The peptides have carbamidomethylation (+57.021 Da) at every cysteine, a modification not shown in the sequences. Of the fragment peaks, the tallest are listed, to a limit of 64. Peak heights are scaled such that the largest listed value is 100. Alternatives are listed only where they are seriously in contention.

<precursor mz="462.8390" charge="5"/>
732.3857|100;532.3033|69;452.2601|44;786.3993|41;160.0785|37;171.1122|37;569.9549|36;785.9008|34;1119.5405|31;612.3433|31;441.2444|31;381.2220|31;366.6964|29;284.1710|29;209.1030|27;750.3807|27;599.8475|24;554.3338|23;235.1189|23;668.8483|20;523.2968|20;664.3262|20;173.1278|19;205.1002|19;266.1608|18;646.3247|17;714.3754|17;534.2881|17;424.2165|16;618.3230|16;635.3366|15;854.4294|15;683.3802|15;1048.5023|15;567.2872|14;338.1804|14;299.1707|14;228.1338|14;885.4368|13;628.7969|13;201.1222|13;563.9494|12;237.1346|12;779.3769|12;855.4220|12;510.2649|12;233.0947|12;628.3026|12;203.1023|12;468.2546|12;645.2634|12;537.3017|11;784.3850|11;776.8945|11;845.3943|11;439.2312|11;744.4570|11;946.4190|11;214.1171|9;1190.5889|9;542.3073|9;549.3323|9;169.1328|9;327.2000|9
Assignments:
m/z 284.1710: y(2)
m/z 381.2220: y(3)
m/z 452.2601: y(4)
m/z 567.2872: y(5)
m/z 532.3033: y(9)++
m/z 618.3230: y(11)++
m/z 668.8483: y(12)++
m/z 750.3807: y(13)++
m/z 785.9008: y(14)++
m/z 854.4294: y(15)++
m/z 569.9549: y(15)+++
m/z 171.1122: b(2)
m/z 266.1608: y(2)-H2O
m/z 523.2968: y(9)-H2O++
m/z 776.8945: y(14)-H2O++
m/z 338.1804: int. TVH
m/z 439.2312: int. TTVH
m/z 786.3993: y(14)++ isotope
Peptide candidates:
1. GLMTTVHAYTGDQRLVDAPHK [0.99]
Elemental formula: C100H160N30O31S; Share of listed intensity explained: 37%; Bond coverage: 11 of 20; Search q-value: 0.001; Neutral mass: 2309.159 Da; Order taken from the database: G1-L2, M3-V6, G11-D12, Q13-V16, H20-K21
Further peaks fit a co-eluting peptide: AAALNIVPTSTGAAK, 3+, precursor 462.27. Ions: b(3) 214.1171, b(4) 327.2000, b(5) 441.2444, y(6) 534.2881, y(7) 635.3366, y(8) 732.3857

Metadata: Sample details: organism: Homo sapiens; material: dental calculus (archaeological). The protein sample was treated with trypsin for digestion. Which instrument and fragmentation? Q Exactive Plus and HCD.